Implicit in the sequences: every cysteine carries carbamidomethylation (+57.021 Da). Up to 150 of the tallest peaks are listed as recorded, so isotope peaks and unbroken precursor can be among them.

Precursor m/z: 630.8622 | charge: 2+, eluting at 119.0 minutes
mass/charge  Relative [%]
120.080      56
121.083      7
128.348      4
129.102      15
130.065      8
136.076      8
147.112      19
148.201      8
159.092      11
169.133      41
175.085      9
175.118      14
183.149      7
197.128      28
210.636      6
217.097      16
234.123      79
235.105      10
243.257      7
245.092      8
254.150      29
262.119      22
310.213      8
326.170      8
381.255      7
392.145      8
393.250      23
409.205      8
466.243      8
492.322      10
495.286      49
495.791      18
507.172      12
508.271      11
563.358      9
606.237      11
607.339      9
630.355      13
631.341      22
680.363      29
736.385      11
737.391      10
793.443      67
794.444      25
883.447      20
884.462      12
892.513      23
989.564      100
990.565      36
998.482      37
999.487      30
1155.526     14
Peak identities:
- 147.112: y1
- 409.205: y3
- 508.271: y4
- 680.363: y6
- 793.443: y7
- 892.513: y8
- 989.564: y9
- 495.286: y9++
- 129.102: y1-H2O
- 254.150: b3-H2O
- 563.358: b6-H2O
- 169.133: internal PV-CO
- 197.128: internal PV
- 310.213: internal LPV
- 120.080: immonium F
- 121.083: immonium F iso1
- 495.791: y9++ iso1
- 794.444: y7 iso1
- 990.565: y9 iso1
Peptide call: ASLPVIATVFDK [99%]
PTMs: none; Elemental formula: C59H97N13O17; Calculated mass: 1259.7125 Da; Intensity explained: 55%; Bonds covered: 7 of 11; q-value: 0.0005; Protein match: Regulator of MON1-CCZ1 complex (RMC1, Q96DM3); Stretches of unproven order: A1-L3, A7-T8, F10-D11
Probable co-eluting peptide: NFDFEDVFVK (2+, m/z 630.30): b2 262.119, y3 393.250, y5 607.339, y6 736.385, y8 998.482

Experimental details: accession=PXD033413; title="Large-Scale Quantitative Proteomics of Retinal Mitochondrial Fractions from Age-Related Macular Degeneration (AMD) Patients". The sample was sourced from Homo sapiens. Recorded for this sample: material: retinal pigment epithelium, organelle-enriched fraction; clinical group: no AMD (Minnesota Grading System stage 1). The sample was digested using trypsin. The instrument in this experiment was Orbitrap Fusion Lumos.